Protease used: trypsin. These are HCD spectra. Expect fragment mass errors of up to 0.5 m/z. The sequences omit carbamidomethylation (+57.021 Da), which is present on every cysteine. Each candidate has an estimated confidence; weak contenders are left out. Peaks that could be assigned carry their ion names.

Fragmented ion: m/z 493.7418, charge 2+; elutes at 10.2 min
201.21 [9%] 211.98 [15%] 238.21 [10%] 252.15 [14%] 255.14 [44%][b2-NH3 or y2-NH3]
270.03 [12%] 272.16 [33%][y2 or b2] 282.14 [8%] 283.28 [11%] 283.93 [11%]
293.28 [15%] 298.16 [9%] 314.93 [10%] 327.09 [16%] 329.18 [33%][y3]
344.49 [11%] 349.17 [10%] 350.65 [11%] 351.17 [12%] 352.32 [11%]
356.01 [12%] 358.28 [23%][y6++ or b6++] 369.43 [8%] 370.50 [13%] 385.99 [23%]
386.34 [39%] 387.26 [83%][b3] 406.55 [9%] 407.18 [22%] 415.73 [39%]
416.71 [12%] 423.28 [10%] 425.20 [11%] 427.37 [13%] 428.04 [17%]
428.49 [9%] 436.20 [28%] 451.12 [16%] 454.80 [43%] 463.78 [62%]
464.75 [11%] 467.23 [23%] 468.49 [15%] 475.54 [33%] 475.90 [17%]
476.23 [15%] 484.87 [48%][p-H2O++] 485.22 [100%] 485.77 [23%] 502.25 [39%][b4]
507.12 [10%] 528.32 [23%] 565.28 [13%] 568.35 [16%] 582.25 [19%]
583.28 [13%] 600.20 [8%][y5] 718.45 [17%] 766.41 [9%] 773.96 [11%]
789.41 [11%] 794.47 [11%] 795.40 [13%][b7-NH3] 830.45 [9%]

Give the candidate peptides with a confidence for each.
DRDDRGPR (very strong, 99%)